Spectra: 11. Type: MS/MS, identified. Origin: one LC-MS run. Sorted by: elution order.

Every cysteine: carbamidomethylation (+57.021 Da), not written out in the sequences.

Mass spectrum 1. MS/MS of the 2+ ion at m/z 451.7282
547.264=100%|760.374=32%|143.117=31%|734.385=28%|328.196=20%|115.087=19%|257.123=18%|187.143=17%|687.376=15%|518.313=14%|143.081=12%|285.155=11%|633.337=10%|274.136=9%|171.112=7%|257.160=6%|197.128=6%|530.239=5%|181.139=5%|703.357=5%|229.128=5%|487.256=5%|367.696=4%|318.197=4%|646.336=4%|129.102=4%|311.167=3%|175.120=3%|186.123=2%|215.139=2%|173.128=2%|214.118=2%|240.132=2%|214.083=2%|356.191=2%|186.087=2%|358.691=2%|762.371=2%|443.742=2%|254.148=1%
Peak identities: 115.09 = a2, 143.08 = b2, 175.12 = y1, 186.09 = internal-AGG, 197.13 = internal-VP, 214.12 = internal-GGV, 229.13 = a4, 254.15 = internal-GVP, 257.12 = b4, 274.14 = y5^2, 285.16 = internal-AGGV, 311.17 = internal-GGVP, 328.20 = a5, 356.19 = b5, 530.24 = y5-NH3, 547.26 = y5, 646.34 = y6, 703.36 = y7, 760.37 = y8
What it could be:
1. AAGGVPSMGR [0.99]
Mods: none | Intensity explained: 61% | Precursor neutral mass: 901.442 Da | Stretches of unproven order: P6-G9

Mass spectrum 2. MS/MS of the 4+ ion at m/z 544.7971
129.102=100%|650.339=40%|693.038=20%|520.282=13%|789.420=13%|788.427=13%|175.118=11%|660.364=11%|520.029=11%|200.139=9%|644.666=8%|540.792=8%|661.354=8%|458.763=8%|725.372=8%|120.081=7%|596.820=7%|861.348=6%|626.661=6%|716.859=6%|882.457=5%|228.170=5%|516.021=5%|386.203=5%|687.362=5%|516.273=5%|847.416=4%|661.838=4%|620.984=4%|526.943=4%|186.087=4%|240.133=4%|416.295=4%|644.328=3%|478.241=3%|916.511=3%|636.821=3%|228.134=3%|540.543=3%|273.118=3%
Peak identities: 120.08 = F immonium, 175.12 = y1, 186.09 = internal-AN, 200.14 = y3-NH3^2, 228.17 = b2, 273.12 = internal-ANS, 386.20 = y6-NH3^2, 416.30 = y3, 458.76 = y7^2, 520.03 = y17^4, 520.28 = y17^4 M+1, 540.54 = p-NH3^4, 596.82 = y9^2, 626.66 = y15^3, 650.34 = y16^3, 660.36 = y5, 661.35 = y10^2, 693.04 = y17^3, 716.86 = y11-NH3^2, 725.37 = y11^2, 788.43 = y6, 789.42 = y12^2, 882.46 = y14^2, 916.51 = y7
What it could be:
1. VKANSVKQEFEKQDELKR [0.99]
Mods: none | Intensity explained: 57% | Precursor neutral mass: 2175.159 Da | Stretches of unproven order: S5-V6, F10-E11, D14-E15, L16-K17

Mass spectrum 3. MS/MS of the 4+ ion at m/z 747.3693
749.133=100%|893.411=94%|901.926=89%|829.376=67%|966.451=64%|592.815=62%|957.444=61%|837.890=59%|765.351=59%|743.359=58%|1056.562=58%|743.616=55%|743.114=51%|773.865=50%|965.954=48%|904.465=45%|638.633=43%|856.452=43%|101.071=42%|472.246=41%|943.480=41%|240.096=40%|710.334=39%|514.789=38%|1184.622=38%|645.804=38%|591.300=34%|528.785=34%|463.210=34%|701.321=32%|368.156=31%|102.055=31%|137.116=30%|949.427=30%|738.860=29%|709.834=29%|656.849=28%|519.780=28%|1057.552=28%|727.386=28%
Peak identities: 101.07 = Q immonium, 102.06 = E immonium, 463.21 = y3, 472.25 = b8^2, 519.78 = b9-H2O^2, 528.79 = b9^2, 591.30 = y4, 592.82 = b10^2, 645.80 = y10^2, 656.85 = b11^2, 701.32 = y11-NH3^2, 709.83 = y11^2, 710.33 = y11^2 M+1, 743.11 = p-NH3^4, 743.36 = p-NH3^4 M+1, 743.62 = p-NH3^4 M+2, 765.35 = y12-NH3^2, 773.87 = y12^2, 829.38 = y13-NH3^2, 837.89 = y13^2, 856.45 = b7, 893.41 = y14-NH3^2, 901.93 = y14^2, 904.47 = y7, 943.48 = b8, 957.44 = y15-NH3^2, 965.95 = y15^2, 966.45 = y15^2 M+1, 1056.56 = b9, 1184.62 = b10
What it could be:
1. RLKEAEESLQQQQQEQEEALKQCR [0.90]
Mods: only the fixed ones | Intensity explained: 79% | Precursor neutral mass: 2985.448 Da | Stretches of unproven order: R1-E7, E15-E17, E18-L20, Q22-R24

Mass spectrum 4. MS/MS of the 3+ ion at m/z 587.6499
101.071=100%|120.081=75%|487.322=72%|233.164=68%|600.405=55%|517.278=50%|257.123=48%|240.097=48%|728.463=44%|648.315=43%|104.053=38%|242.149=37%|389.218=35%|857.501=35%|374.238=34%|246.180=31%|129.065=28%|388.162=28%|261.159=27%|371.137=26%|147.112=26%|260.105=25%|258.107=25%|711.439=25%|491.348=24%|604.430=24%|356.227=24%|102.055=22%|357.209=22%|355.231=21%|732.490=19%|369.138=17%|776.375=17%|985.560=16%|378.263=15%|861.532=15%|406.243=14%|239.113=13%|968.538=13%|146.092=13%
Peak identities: 101.07 = Q immonium, 102.06 = E immonium, 104.05 = M immonium, 120.08 = F immonium, 147.11 = y1, 233.16 = a2, 240.10 = internal-QE-H2O, 242.15 = internal-LQ, 246.18 = y2, 257.12 = internal-QQ, 258.11 = internal-QE, 260.11 = internal-QM, 261.16 = b2, 355.23 = internal-QII, 356.23 = y3-H2O, 357.21 = y3-NH3, 374.24 = y3, 388.16 = internal-QQM, 389.22 = b3, 487.32 = y4, 517.28 = b4, 600.41 = y5, 648.32 = b5, 711.44 = y6-NH3, 728.46 = y6, 776.38 = b6, 857.50 = y7, 968.54 = y8-NH3, 985.56 = y8
What it could be:
1. FLQQMQQEQIIQVK [0.99]
Mods: none | Intensity explained: 84% | Precursor neutral mass: 1759.928 Da | Stretches of unproven order: F1-L2

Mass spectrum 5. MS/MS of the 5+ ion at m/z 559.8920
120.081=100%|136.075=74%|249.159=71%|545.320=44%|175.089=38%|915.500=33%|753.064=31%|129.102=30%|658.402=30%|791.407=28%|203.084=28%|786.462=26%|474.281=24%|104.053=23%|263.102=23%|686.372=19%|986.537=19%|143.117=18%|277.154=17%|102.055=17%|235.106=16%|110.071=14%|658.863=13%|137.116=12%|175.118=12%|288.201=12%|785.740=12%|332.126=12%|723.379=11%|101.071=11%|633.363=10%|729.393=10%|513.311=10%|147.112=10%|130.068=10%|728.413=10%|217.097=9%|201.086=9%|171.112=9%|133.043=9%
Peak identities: 102.06 = E immonium, 110.07 = H immonium, 120.08 = F immonium, 129.10 = y1-H2O, 133.04 = C(cam) immonium, 136.08 = Y immonium, 147.11 = y1, 201.09 = internal-AE, 235.11 = internal-FD-CO, 249.16 = a2, 263.10 = internal-FD, 277.15 = b2, 513.31 = y8^2, 686.37 = y17^3, 728.41 = y12^2, 729.39 = y18^3, 753.06 = y19^3, 791.41 = y20^3
What it could be:
1. YIFDAECALEKLTTDHEKDKLKK [0.90]
Mods: only the fixed ones | Intensity explained: 54% | Precursor neutral mass: 2794.424 Da | Stretches of unproven order: Y1-I2, C7-K11, L12-D15, H16-K22

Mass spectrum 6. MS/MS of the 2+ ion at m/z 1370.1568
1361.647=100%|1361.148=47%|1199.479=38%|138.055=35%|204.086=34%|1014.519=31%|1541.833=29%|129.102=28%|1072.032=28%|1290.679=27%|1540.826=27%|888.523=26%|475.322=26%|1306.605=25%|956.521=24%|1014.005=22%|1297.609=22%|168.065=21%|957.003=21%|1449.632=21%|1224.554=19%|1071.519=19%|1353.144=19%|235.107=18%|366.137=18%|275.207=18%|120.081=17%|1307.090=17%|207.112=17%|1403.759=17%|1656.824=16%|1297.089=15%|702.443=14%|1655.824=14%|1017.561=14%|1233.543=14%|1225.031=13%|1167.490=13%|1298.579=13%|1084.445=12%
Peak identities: 120.08 = F immonium, 129.10 = y1-H2O, 207.11 = a2, 235.11 = b2, 275.21 = y2, 475.32 = y4, 702.44 = y6, 888.52 = y7, 956.52 = y15^2, 1014.01 = y16^2, 1017.56 = y8, 1071.52 = y17^2, 1084.45 = b9, 1167.49 = b19-H2O^2, 1199.48 = b10, 1224.55 = b20-NH3^2, 1290.68 = y10, 1297.09 = b21^2, 1361.15 = p-H2O^2, 1361.65 = p-NH3^2, 1403.76 = y11, 1449.63 = b12, 1540.83 = y12, 1541.83 = y12 M+1, 1655.82 = y13, 1656.82 = y13 M+1
What it could be:
1. SFFTDDDKQDHLSWEWNLSIKK [0.99]
Mods: none | Intensity explained: 67% | Precursor neutral mass: 2738.299 Da | Stretches of unproven order: S1-F2, F3-D5, K8-Q9, S13-W14, N17-L18, S19-I20

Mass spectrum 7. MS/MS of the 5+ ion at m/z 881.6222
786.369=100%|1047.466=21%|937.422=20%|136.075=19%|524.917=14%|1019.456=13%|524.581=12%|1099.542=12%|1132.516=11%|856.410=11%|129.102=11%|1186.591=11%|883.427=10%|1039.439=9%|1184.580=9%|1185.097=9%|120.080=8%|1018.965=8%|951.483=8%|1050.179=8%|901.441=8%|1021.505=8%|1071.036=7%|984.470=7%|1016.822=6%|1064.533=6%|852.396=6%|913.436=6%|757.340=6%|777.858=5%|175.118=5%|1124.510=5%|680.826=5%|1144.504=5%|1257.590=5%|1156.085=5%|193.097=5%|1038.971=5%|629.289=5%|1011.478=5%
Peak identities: 136.08 = Y immonium, 175.12 = y1, 524.58 = y13^3, 524.92 = y13^3 M+1, 629.29 = b6, 680.83 = y11^2, 757.34 = b7, 777.86 = y13-NH3^2, 786.37 = y13^2, 856.41 = b8, 901.44 = b26^3, 913.44 = b9, 937.42 = y16^2, 984.47 = b10, 1016.82 = y27^3, 1018.97 = y17^2, 1021.51 = b19^2, 1047.47 = y18^2, 1071.04 = b20^2, 1099.54 = b21^2, 1132.52 = y20^2, 1144.50 = b11, 1156.09 = b22^2, 1184.58 = b23^2, 1257.59 = b12
What it could be:
1. SKDPNSQVGACIVNSENKIVGIGYNGMPNGCSDDVLPWRR [0.90]
Mods: only the fixed ones | Intensity explained: 73% | Precursor neutral mass: 4403.075 Da | Stretches of unproven order: S1-S6, N14-I19, N25-G26, P28-N29, G30-R39

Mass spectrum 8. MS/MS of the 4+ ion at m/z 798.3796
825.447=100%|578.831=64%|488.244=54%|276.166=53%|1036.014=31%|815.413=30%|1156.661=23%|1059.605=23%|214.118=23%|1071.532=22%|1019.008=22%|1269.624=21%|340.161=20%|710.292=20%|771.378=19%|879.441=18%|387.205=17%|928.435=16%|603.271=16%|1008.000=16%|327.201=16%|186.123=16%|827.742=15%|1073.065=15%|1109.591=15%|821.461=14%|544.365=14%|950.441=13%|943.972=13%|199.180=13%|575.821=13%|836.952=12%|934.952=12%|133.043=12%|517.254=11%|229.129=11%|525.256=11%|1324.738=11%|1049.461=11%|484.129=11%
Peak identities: 133.04 = C(cam) immonium, 199.18 = a2, 276.17 = y2, 340.16 = internal-PGGQ, 387.21 = b3, 484.13 = internal-CYC, 488.24 = y4, 603.27 = y5, 710.29 = b5, 815.41 = y14^2, 827.74 = y24^3, 879.44 = y15^2, 928.44 = y8, 934.95 = y16-NH3^2, 1036.01 = y19^2, 1049.46 = b9, 1071.53 = y20^2
What it could be:
1. LLCYCPGGQAGGAQQGFLLRDPLDDPDTR [0.90]
Mods: only the fixed ones | Intensity explained: 43% | Precursor neutral mass: 3189.489 Da | Stretches of unproven order: L1-C3, Y4-C5, P6-Q9, G11-Q14, G16-D21, P22-D24, P26-D27, T28-R29

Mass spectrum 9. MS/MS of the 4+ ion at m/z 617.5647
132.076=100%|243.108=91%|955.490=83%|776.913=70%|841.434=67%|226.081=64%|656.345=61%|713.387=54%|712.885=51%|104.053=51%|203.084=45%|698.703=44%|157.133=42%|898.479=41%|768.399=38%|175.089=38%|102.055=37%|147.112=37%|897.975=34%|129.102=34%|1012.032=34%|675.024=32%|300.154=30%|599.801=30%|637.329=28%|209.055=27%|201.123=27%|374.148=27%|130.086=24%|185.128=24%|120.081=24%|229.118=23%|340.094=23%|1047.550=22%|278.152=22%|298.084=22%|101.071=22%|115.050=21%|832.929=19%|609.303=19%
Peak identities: 101.07 = Q immonium, 102.06 = E immonium, 104.05 = M immonium, 129.10 = y1-H2O, 130.09 = y1-NH3, 147.11 = y1, 157.13 = internal-AL-CO, 175.09 = internal-MA-CO, 185.13 = internal-AL, 201.12 = internal-LD-CO, 203.08 = internal-MA, 226.08 = b2-NH3, 229.12 = internal-LD, 243.11 = b2, 278.15 = y2, 300.15 = internal-ALD, 374.15 = b3, 599.80 = y10^2, 637.33 = y16^3, 656.35 = y11^2, 675.02 = y17^3, 698.70 = y18^3, 712.89 = y12^2, 713.39 = y12^2 M+1, 768.40 = y13-NH3^2, 776.91 = y13^2, 832.93 = y14-NH3^2, 841.43 = y14^2, 897.98 = y15^2, 898.48 = y15^2 M+1, 955.49 = y16^2, 1012.03 = y17^2, 1047.55 = y18^2
What it could be:
1. NQMALDLEQLLNHREELAAMK [0.99]
Mods: none | Intensity explained: 85% | Precursor neutral mass: 2466.230 Da | Stretches of unproven order: N1-Q2, N12-A19

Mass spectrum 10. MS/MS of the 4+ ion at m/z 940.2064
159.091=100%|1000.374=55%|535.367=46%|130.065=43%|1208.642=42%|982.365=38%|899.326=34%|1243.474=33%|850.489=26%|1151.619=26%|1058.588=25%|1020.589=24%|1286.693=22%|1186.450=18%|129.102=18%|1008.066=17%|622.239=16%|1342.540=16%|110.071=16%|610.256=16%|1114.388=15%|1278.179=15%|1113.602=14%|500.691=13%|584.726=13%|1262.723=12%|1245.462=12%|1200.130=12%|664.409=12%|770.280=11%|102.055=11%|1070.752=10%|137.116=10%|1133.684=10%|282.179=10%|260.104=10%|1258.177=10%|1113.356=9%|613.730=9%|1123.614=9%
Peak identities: 102.06 = E immonium, 110.07 = H immonium, 129.10 = y1-H2O, 159.09 = W immonium, 282.18 = internal-PLA, 500.69 = b8^2, 584.73 = b9-H2O^2, 610.26 = b5, 613.73 = b10-NH3^2, 622.24 = b10^2, 770.28 = b6, 899.33 = b7, 982.37 = b8-H2O, 1000.37 = b8, 1151.62 = y21^2, 1186.45 = b9, 1208.64 = y22^2, 1243.47 = b10, 1342.54 = b11
What it could be:
1. HTQENCETWGVNGETGTLVDM[Oxidation]KELGIWEPLAVK [0.90]
Mods: oxidation on M21 | Intensity explained: 58% | Precursor neutral mass: 3756.796 Da | Stretches of unproven order: H1-N5, G13-K33

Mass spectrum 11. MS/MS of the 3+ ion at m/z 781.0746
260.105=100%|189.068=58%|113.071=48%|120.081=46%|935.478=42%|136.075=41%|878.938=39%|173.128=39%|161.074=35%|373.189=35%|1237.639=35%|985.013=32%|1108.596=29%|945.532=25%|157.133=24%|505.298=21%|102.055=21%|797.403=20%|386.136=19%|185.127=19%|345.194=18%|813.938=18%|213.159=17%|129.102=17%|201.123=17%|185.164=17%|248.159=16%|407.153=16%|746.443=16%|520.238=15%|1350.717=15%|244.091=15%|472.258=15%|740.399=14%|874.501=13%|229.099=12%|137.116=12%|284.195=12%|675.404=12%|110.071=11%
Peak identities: 102.06 = E immonium, 129.10 = y1-H2O, 136.08 = Y immonium, 157.13 = internal-AL-CO, 161.07 = a2, 185.13 = internal-AL, 185.16 = internal-LV-CO, 189.07 = b2, 213.16 = internal-LV, 244.09 = internal-NE, 248.16 = y2, 260.11 = b3, 284.20 = internal-ALV, 345.19 = a4, 373.19 = b4, 407.15 = internal-YNE, 472.26 = b5, 505.30 = y4, 520.24 = internal-LYNE, 675.40 = y6, 746.44 = y7, 797.40 = y14^2, 874.50 = y8, 878.94 = y15^2, 935.48 = y16^2, 945.53 = y9, 985.01 = y17^2, 1108.60 = y10, 1237.64 = y11, 1350.72 = y12
What it could be:
1. GMALVLYNEIEYAQAAVKETK [0.99]
Mods: none | Intensity explained: 77% | Precursor neutral mass: 2340.202 Da | Stretches of unproven order: G1-M2, N8-E9, A16-V17, K18-E19, T20-K21

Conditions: The sample originates from Homo sapiens. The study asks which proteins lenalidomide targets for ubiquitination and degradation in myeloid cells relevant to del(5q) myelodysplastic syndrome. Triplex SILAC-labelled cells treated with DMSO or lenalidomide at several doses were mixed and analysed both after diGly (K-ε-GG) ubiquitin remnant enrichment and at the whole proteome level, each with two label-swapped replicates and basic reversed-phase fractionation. Sample details: extract: whole proteome; method: triplex SILAC (light/medium/heavy), basic reversed-phase fractionation, Q Exactive; silac mix: light lenalidomide 1 uM, medium lenalidomide 10 uM, heavy DMSO; fraction: 16. Enzyme: trypsin. MS2 fragmentation method: HCD.